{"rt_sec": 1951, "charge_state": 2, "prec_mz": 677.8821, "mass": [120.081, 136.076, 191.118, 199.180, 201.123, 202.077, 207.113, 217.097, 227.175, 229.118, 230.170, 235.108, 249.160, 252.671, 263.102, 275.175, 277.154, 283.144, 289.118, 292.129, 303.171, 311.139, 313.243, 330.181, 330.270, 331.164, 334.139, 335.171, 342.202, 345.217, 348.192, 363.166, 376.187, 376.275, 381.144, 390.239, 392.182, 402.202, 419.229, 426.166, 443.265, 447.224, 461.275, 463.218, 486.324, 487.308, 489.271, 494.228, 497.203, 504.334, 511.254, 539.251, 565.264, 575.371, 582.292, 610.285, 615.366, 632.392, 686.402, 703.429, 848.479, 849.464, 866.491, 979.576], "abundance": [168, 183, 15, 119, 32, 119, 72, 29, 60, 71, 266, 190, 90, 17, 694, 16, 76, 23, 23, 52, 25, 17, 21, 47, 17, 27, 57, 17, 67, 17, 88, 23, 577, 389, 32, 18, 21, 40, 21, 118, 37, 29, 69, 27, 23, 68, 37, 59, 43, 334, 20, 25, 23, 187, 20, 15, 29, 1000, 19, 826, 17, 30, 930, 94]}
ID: FDLIYAGAQK(+229.16) (99%)
PTMs: a TMT 6/10/11-plex tag on K10
Calculated mass: 1353.7495 Da
Precursor mass error: +0.1 ppm
Observed mass: 1353.750 Da
Order taken from the database: F1-D2
Annotation: 376.275 y1; 504.334 y2; 575.371 y3; 632.392 y4; 703.429 y5; 866.491 y6; 979.576 y7; 263.102 b2; 376.187 b3; 489.271 b4; 486.324 y2-H2O; 487.308 y2-NH3; 615.366 y4-NH3; 686.402 y5-NH3; 849.464 y6-NH3; 235.108 a2; 348.192 a3; 461.275 a4; 199.180 int LI-CO; 201.123 int DL-CO; 227.175 int LI; 229.118 int DL; 249.160 int IY-CO; 277.154 int IY; 292.129 int YAG; 342.202 int DLI; 363.166 int YAGA; 390.239 int LIY; 120.081 immonium F; 136.076 immonium Y; 230.170 whole tag

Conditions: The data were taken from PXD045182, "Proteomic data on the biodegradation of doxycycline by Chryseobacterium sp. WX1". The sample derives from Chryseobacterium sp. P567. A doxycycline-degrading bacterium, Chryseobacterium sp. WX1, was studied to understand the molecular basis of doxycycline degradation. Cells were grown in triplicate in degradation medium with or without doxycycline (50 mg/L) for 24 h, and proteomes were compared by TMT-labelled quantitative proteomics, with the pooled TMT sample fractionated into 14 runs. The sample: strain: WX1; material: cells; time: 24 h; medium: doxycycline degradation medium. Digested with trypsin. Mass spectrometer Orbitrap Exploris 480, fragmentation HCD.